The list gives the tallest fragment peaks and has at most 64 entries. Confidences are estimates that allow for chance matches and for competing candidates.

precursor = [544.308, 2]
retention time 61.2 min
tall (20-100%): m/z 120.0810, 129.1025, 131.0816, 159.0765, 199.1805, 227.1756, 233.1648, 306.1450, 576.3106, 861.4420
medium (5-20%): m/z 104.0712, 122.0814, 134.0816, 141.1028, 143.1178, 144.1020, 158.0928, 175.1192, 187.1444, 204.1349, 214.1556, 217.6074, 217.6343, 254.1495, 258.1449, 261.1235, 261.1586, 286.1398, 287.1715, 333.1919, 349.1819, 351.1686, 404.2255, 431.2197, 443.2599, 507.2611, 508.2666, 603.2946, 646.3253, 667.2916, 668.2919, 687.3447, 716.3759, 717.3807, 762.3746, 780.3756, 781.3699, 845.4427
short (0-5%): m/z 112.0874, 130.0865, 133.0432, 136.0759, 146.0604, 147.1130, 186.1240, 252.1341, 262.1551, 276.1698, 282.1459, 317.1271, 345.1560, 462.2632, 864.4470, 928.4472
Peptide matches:
1. LIVE(+57.02)NLSSR (0.90)
PTMs: carbamidomethylation on E4
Chemical formula: C46H82N14O16
Calculated mass: 1086.6033 Da
Intensity explained: 26%
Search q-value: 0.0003
Neutral mass: 1086.601 Da
Order not fixed by the main ion series: none
Annotation:
175.1192 y1
349.1819 y3
462.2632 y4
576.3106 y5
762.3746 y6
861.4420 y7
227.1756 b2
158.0928 y1-17
199.1805 a2
112.0874 imm. R-17

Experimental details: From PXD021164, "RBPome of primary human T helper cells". The specimen is from Homo sapiens. Conditions of this sample: material: CD4+ T helper cells (TH0 culture); treatment: UV crosslinking; extract: oligo-dT RNA interactome capture eluate, RNase treated. Proteins were subjected to digestion with trypsin. Fragmentation was carried out by HCD, with Q Exactive HF as the instrument.